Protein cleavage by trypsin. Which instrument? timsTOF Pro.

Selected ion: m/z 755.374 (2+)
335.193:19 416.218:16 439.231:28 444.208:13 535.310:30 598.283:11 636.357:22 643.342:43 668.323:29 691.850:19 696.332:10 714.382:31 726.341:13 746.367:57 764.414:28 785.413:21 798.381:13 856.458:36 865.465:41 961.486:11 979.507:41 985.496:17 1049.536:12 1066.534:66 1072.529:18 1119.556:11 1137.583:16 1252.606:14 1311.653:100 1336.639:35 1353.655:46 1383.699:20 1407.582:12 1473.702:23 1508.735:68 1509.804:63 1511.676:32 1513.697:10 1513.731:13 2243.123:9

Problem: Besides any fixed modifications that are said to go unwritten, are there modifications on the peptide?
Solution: None to report.

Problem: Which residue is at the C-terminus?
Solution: Lysine (K).

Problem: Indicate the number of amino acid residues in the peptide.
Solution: 15 residues.

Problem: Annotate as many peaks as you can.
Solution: 1066.534 -> y10, 746.367 -> prec-H2O²⁺, 1353.655 -> y13, 865.465 -> y8, 979.507 -> y9, 1336.639 -> y13-NH3, 668.323 -> y13-H2O²⁺, 764.414 -> y7, 636.357 -> y6, 335.193 -> y3, 1137.583 -> y11, 416.218 -> a5, 1252.606 -> y12, 444.208 -> b5, 961.486 -> y9-H2O, 1119.556 -> y11-H2O

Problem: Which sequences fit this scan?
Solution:
#1 GVTDASNTQSTLTSK [very high, 98%]

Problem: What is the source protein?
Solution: MAP/microtubule affinity-regulating kinase 3 (OKA104_LOCUS14308, A0A818WQE5, Adineta steineri), residues 417 to 431; it is shared, with other genes numbering 5.

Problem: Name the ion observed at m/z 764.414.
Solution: The signal at m/z 764.414 is annotated y7: the last 7 residues (QSTLTSK), charge 1+.

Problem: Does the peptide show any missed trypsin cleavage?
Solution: No site was missed.

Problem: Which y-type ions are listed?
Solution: y3, y6, y7, y8, y9, y10, y11, y12 and y13.